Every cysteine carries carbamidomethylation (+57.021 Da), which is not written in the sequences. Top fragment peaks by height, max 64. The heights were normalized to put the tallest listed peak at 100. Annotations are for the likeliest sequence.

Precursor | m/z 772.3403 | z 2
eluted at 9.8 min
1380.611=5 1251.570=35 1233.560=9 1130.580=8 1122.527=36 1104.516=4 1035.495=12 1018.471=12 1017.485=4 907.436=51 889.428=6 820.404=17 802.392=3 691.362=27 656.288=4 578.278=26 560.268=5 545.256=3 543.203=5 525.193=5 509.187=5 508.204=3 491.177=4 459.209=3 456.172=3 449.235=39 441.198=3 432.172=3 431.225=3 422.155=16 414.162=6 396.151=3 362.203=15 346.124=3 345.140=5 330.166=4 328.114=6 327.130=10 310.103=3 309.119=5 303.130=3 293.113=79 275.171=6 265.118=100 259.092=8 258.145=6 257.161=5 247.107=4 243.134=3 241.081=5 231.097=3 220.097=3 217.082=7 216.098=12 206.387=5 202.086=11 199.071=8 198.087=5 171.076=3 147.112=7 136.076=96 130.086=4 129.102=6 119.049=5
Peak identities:
y1 +K	147.112
y2 +Q	275.171
y3 +S	362.203
y4 +S	449.235
y5 +E	578.278
y6 +L	691.362
y7 +E	820.404
y8 +S	907.436
y9 +Q	1035.495
y10 +S	1122.527
y11 +E	1251.570
y12 +E	1380.611
b2 +YE	293.113
b3 +E	422.155
b4 +S	509.187
y1-H2O	129.102
y1-NH3	130.086
y2-H2O	257.161
y2-NH3	258.145
y4-H2O	431.225
y5-H2O	560.268
y7-H2O	802.392
y8-H2O	889.428
y9-H2O	1017.485
y9-NH3	1018.471
y10-H2O	1104.516
y11-H2O	1233.560
b4-H2O	491.177
a2	265.118
SQ-H2O internal	198.087
ES-H2O internal	199.071
SQ internal	216.098
ES internal	217.082
EE-CO internal	231.097
EE-H2O internal	241.081
EL internal	243.134
EE internal	259.092
SQS internal	303.130
ESQ-H2O internal	327.130
EES-H2O internal	328.114
SEL internal	330.166
ESQ internal	345.140
EES internal	346.124
ESQS internal	432.172
SELE internal	459.209
imm(Y)	136.076
Peptide matches: {"YEESQSELESSQK": "99%"}
Modifications: none
Precursor mass error: -1.6 ppm
Intensity explained: 90%
Bond coverage: 12 of 12

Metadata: Material from Mus musculus was analysed. The sample: treatment: IgG control pull-down. The digestion used trypsin. The instrument was Q Exactive, and the fragmentation method was HCD.